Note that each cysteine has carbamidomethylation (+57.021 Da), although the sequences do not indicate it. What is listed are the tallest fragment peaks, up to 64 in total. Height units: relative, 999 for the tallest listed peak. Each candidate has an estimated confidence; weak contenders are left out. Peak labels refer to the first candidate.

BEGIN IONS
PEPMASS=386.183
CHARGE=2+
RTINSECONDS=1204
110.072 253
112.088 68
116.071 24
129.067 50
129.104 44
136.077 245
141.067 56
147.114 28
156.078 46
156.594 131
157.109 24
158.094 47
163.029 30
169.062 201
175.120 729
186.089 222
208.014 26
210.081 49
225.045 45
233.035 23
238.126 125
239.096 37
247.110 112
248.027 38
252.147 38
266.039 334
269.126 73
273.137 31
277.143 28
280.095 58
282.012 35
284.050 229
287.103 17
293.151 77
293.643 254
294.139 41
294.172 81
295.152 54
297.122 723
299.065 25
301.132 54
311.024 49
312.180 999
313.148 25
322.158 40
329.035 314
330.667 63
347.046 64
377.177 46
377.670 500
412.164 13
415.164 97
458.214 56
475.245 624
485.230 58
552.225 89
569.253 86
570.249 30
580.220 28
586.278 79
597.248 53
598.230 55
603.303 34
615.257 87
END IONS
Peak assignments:
ion	m/z
immonium H	110.072
immonium R-NH3	112.088
immonium Y	136.077
a2	141.067
y1-H2O	157.109
y1-NH3	158.094
b2	169.062
y1	175.120
int(GQ)	186.089
a3	269.126
int(YH-CO)	273.137
b3-NH3	280.095
y4-NH3 2+	293.643
y2-H2O	294.172
y2-NH3	295.152
b3	297.122
int(YH)	301.132
y2	312.180
y5 2+	330.667
precursor-H2O 2+	377.177
precursor-NH3 2+	377.670
y3-NH3	458.214
y3	475.245
a5	569.253
b5-NH3	580.220
y4-NH3	586.278
b5	597.248
y4	603.303
Call: [Gln->pyro-Glu]-QGQYHR (confidence 0.99)
Mods: cyclisation to pyroglutamate on the N-terminus | Molecular formula: C33H46N12O10 | Theoretical neutral mass: 770.3460 Da | Share of listed intensity explained: 69% | Backbone bonds with an ion: 5 of 5 | Organism: Homo sapiens

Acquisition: The sample was prepared from Homo sapiens. Protein digestion was performed with trypsin. The technique used to fragment the peptides was HCD.